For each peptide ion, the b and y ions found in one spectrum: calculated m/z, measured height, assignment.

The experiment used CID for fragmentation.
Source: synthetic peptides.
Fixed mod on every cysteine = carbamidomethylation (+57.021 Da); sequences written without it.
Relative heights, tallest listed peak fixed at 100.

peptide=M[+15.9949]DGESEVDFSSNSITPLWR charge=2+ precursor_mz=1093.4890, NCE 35
(361.198, 3) [y2]
(449.134, 3) [b4]
(536.166, 2) [b5]
(571.335, 100) [y4]
(665.208, 3) [b6]
(672.383, 83) [y5]
(764.277, 12) [b7]
(785.467, 12) [y6]
(872.499, 17) [y7]
(879.304, 19) [b8]
(962.458, 7) [y17^2]
(986.542, 17) [y8]
(1026.372, 21) [b9]
(1073.574, 24) [y9]
(1113.404, 5) [b10]
(1160.606, 43) [y10]
(1200.436, 3) [b11]
(1307.674, 26) [y11]
(1314.479, 7) [b12]
(1401.511, 5) [b13]
(1422.701, 48) [y12]
(1514.595, 24) [b14]
(1521.770, 16) [y13]
(1615.643, 41) [b15]
(1650.812, 5) [y14]
(1737.844, 9) [y15]
(1825.780, 3) [b17]

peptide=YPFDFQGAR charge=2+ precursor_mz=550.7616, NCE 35
(261.123, 8) [b2]
(303.178, 7) [y3]
(408.192, 4) [b3]
(420.704, 6) [y7^2]
(431.236, 9) [y4]
(469.230, 100) [y8^2]
(523.219, 13) [b4]
(578.305, 18) [y5]
(670.287, 1) [b5]
(693.331, 22) [y6]
(798.346, 1) [b6]
(840.400, 36) [y7]
(937.453, 6) [y8]

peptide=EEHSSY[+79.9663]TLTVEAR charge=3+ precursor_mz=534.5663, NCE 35
(175.119, 8) [y1]
(237.637, 4) [y4^2]
(242.095, 3) [b4^2]
(246.156, 13) [y2]
(259.092, 3) [b2]
(285.611, 1) [b5^2]
(288.161, 29) [y5^2]
(344.703, 13) [y6^2]
(375.199, 50) [y3]
(395.227, 7) [y7^2]
(396.151, 4) [b3]
(407.126, 6) [b6^2]
(457.650, 8) [b7^2]
(474.267, 59) [y4]
(483.183, 11) [b4]
(514.192, 70) [b8^2]
(516.742, 56) [y8^2]
(560.258, 2) [y9^2]
(564.716, 30) [b9^2]
(570.215, 3) [b5]
(575.315, 100) [y5]
(603.774, 3) [y10^2]
(614.250, 14) [b10^2]
(672.303, 2) [y11^2]
(678.771, 14) [b11^2]
(688.399, 11) [y6]
(714.290, 3) [b12^2]
(736.825, 5) [y12^2]
(789.446, 2) [y7]
(813.245, 3) [b6]
(914.293, 11) [b7]
(1027.377, 11) [b8]
(1128.425, 2) [b9]

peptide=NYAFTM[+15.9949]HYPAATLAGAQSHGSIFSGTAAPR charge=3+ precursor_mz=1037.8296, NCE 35
(343.209, 6) [y3]
(349.151, 12) [b3]
(414.246, 6) [y4]
(441.184, 3) [b7^2]
(496.219, 6) [b4]
(503.769, 9) [y10^2]
(515.294, 9) [y5]
(532.280, 6) [y11^2]
(572.315, 9) [y6]
(597.267, 6) [b5]
(600.810, 15) [y12^2]
(642.279, 9) [b11^2]
(644.326, 3) [y13^2]
(659.347, 21) [y7]
(692.803, 9) [b12^2]
(708.355, 9) [y14^2]
(743.873, 21) [y15^2]
(744.302, 12) [b6]
(749.345, 6) [b13^2]
(772.384, 32) [y16^2]
(784.864, 6) [b14^2]
(806.416, 44) [y8]
(807.903, 44) [y17^2]
(813.375, 12) [b15^2]
(848.893, 21) [b16^2]
(864.445, 38) [y18^2]
(881.361, 24) [b7]
(912.922, 9) [b17^2]
(914.969, 26) [y19^2]
(919.500, 29) [y9]
(950.487, 9) [y20^2]
(956.438, 15) [b18^2]
(986.006, 18) [y21^2]
(1006.532, 65) [y10]
(1024.968, 15) [b19^2]
(1044.424, 15) [b8]
(1053.479, 3) [b20^2]
(1063.553, 82) [y11]
(1096.995, 12) [b21^2]
(1116.064, 100) [y23^2]
(1141.477, 12) [b9]
(1153.537, 24) [b22^2]
(1184.593, 85) [y24^2]
(1200.612, 38) [y12]
(1212.514, 6) [b10]
(1227.071, 24) [b23^2]
(1258.111, 29) [y25^2]
(1270.587, 18) [b24^2]
(1283.551, 29) [b11]
(1287.644, 56) [y13]
(1299.098, 9) [b25^2]
(1308.635, 21) [y26^2]
(1349.621, 18) [b26^2]
(1382.169, 38) [y27^2]
(1384.599, 21) [b12]
(1415.703, 35) [y14]
(1417.688, 44) [y28^2]
(1420.658, 32) [b28^2]
(1469.185, 9) [b29^2]
(1486.740, 6) [y15]
(1497.683, 6) [b13]
(1499.219, 3) [y29^2]
(1543.761, 21) [y16]
(1568.720, 6) [b14]
(1614.798, 15) [y17]
(1696.779, 3) [b16]
(1727.882, 6) [y18]
(1899.967, 3) [y20]

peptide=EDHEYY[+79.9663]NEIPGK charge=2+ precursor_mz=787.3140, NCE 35
(301.187, 100) [y3]
(382.136, 4) [b3]
(414.271, 9) [y4]
(511.178, 4) [b4]
(532.228, 2) [y8^2]
(543.314, 2) [y5]
(657.357, 7) [y6]
(665.279, 39) [y10^2]
(674.242, 8) [b5]
(714.261, 1) [b11^2]
(722.793, 5) [y11^2]
(900.386, 10) [y7]
(917.271, 2) [b6]
(1063.450, 12) [y8]
(1160.357, 5) [b8]
(1192.492, 2) [y9]
(1273.441, 40) [b9]